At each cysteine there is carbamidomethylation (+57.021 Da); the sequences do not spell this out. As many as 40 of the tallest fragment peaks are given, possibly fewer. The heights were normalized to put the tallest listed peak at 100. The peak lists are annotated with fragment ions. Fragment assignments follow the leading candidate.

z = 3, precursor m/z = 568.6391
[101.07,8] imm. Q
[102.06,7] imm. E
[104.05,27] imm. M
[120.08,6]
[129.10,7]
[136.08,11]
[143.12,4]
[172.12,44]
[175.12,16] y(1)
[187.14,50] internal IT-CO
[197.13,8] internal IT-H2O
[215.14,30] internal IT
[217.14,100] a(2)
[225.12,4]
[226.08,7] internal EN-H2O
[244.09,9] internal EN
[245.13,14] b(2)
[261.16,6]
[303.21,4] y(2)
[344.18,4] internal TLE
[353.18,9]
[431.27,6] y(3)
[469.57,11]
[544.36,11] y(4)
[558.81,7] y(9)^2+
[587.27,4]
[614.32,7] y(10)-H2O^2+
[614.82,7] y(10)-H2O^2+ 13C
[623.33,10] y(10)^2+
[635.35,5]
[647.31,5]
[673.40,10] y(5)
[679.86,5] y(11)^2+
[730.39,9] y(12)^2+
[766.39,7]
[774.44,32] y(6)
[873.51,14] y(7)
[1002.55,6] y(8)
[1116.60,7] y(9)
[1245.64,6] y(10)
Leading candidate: MITLENEVTELQKR (prob. 0.99)
Formula: C72H126N20O25S | Monoisotopic mass: 1702.8924 Da | Explained intensity: 77% | Taxon: Salmo salar | Observed mass: 1702.895 Da | Cleavage: one end was not made by the enzyme | Order not fixed by the main ion series: M1-I2

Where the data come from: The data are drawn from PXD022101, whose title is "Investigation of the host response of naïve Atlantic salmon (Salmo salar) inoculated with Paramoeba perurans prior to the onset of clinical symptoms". Sample: Salmo salar. The sample: material: blood serum. Cleaved with trypsin. Note that the data were acquired on Q Exactive with HCD fragmentation.